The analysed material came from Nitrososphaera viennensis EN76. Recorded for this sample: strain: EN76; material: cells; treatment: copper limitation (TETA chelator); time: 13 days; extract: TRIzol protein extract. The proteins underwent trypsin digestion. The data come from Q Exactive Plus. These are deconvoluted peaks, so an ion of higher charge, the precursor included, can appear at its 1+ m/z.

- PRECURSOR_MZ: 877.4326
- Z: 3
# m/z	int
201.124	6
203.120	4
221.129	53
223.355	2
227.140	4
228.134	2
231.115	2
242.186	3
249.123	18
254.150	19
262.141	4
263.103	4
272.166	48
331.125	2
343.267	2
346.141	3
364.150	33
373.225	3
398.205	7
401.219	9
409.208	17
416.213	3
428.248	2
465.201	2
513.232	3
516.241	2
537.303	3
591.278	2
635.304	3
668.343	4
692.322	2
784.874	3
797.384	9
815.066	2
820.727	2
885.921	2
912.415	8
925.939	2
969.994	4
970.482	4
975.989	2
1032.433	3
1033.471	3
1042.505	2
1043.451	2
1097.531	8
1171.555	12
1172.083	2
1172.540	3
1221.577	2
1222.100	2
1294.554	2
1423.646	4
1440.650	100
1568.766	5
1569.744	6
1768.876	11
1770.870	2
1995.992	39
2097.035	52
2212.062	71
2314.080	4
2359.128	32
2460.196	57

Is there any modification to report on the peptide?
Negative.

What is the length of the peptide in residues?
Residue count: 24.

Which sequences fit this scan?
#1 AVTFDTGGISLKPGDKMDEMKFDK, 99%

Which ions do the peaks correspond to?
201.12 is VT internal; 221.13 is TF-CO internal; 228.13 is GGI internal; 231.12 is TF-H2O internal; 242.19 is LK internal; 249.12 is TF internal; 254.15 is b3-H2O; 262.14 is y2; 263.10 is FD internal; 331.13 is DTGG internal; 346.14 is TFD-H2O internal; 364.15 is TFD internal; 398.21 is KPGD internal; 401.22 is b4-H2O; 409.21 is y3; 465.20 is TFDT internal; 513.23 is y8-H2O++; 516.24 is b5-H2O; 537.30 is y4; 635.30 is b6; 668.34 is y5; 692.32 is b7; 784.87 is y13++; 797.38 is y6; 820.73 is y22+++; 912.42 is y7; 969.99 is y17++; 1043.45 is y8; 1097.53 is y20-H2O++; 1171.56 is y9; 1221.58 is y22-H2O++; 1440.65 is y12; 1568.77 is y13; 1768.88 is y15; 1995.99 is y18; 2097.04 is y19; 2212.06 is y20; 2359.13 is y21; 2460.20 is y22